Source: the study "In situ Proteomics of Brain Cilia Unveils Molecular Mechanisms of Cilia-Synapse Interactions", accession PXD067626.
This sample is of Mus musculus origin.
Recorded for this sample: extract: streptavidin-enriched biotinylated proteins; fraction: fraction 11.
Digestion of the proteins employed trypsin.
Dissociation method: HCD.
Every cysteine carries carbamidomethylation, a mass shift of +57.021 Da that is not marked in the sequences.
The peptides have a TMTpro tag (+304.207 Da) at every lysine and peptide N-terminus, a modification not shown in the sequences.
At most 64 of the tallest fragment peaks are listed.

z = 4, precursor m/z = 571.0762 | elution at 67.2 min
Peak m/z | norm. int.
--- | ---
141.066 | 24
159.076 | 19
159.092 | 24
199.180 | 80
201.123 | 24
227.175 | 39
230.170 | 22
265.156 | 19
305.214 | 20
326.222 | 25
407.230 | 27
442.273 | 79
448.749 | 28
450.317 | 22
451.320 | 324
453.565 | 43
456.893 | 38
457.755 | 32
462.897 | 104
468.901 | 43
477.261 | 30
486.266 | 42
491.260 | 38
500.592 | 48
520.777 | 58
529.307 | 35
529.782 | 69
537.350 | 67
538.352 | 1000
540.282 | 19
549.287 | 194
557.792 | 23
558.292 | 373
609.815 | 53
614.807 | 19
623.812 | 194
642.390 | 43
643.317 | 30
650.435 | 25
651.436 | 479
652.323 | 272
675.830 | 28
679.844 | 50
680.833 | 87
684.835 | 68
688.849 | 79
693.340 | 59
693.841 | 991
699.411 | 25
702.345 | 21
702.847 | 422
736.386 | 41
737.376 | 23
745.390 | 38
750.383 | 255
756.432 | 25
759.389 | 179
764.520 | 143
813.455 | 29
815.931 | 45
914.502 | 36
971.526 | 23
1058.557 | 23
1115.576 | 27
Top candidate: HSLGGGTGSGMGTLLISK
Confidence: 0.99
Lower-ranked matches: none in contention
Modifications: only the fixed ones
Chemical formula: C86[13C]14H171N23[15N]4O30S
Theoretical neutral mass: 2280.2757 Da
Mass error: -0.0 ppm
Cleavages seen: 17 of 17
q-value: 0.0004
Precursor neutral mass: 2280.276 Da
Specificity: one end was not made by the enzyme
Fragment annotation: [(451.32, "y1"), (538.35, "y2"), (651.44, "y3"), (326.22, "y3^2"), (764.52, "y4"), (442.27, "b1"), (529.31, "b2"), (265.16, "b2^2"), (642.39, "b3"), (699.41, "b4"), (756.43, "b5"), (813.46, "b6"), (407.23, "b6^2"), (914.50, "b7"), (457.76, "b7^2"), (971.53, "b8"), (486.27, "b8^2"), (1058.56, "b9"), (529.78, "b9^2"), (1115.58, "b10"), (558.29, "b10^2"), (623.81, "b11^2"), (652.32, "b12^2"), (702.85, "b13^2"), (759.39, "b14^2"), (815.93, "b15^2"), (448.75, "b7-H2O^2"), (477.26, "b8-H2O^2"), (520.78, "b9-H2O^2"), (549.29, "b10-H2O^2"), (614.81, "b11-H2O^2"), (643.32, "b12-H2O^2"), (693.84, "b13-H2O^2"), (750.38, "b14-H2O^2"), (141.07, "internal-GT-H2O"), (159.08, "internal-GT"), (199.18, "internal-LL-CO"), (201.12, "internal-SL"), (227.18, "internal-LL"), (305.21, "whole tag")]